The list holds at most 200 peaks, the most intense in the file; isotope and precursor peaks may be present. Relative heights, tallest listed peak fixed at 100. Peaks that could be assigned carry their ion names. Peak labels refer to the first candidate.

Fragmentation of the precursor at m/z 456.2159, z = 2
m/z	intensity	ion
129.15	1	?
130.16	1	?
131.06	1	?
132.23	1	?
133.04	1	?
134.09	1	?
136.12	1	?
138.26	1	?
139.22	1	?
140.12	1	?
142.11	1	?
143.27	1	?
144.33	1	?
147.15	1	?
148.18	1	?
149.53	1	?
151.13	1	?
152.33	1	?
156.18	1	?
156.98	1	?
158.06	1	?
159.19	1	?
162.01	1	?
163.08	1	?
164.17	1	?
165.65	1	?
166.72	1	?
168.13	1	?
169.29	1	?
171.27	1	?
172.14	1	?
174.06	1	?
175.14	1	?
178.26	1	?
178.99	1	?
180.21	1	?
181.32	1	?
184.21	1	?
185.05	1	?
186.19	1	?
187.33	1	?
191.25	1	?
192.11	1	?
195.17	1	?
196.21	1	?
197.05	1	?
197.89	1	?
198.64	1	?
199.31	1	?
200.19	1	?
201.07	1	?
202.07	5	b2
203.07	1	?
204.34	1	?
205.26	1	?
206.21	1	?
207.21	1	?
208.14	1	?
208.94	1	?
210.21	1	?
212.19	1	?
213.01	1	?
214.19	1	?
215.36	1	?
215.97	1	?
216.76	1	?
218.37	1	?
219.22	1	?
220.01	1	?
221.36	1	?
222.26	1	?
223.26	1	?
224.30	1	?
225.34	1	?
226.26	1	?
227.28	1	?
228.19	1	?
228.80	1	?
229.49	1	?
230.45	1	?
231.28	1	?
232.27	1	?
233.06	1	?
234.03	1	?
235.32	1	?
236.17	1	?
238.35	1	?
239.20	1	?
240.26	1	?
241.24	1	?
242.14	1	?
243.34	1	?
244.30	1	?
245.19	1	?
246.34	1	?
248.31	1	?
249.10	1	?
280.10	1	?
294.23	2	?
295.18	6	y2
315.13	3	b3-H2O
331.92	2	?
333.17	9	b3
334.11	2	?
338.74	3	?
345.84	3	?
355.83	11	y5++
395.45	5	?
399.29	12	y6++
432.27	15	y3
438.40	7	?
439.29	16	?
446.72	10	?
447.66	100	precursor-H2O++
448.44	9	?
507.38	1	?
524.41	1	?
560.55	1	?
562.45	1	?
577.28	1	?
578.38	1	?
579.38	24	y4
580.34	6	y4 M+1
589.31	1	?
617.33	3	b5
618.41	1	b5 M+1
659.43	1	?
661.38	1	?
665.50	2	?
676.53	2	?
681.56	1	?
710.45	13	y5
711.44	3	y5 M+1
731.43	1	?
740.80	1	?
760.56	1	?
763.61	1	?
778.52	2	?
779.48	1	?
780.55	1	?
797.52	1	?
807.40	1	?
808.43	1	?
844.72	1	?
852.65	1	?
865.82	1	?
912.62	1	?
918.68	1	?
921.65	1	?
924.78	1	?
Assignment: NSMFHNR[Label:13C(6)]
Conf.: 99%
Alternative assignments: none
Monoisotopic mass: 910.4175 Da
Mass error: -0.3 ppm
Backbone bonds with an ion: 5 of 6
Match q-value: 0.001
Protein: Protein arginine N-methyltransferase 1 (PRMT1, Q99873)
Protein positions: 78-84
Taxon: Homo sapiens
Precursor neutral mass: 910.417 Da

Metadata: The sample was taken from Homo sapiens. The sample: strain: Flp-In T-REx 293; material: cells; time: 3 h induction. Proteolysis: trypsin. Instrument for these spectra: LTQ Orbitrap Elite. Fragments were measured at unit resolution, so match them within 0.5 m/z.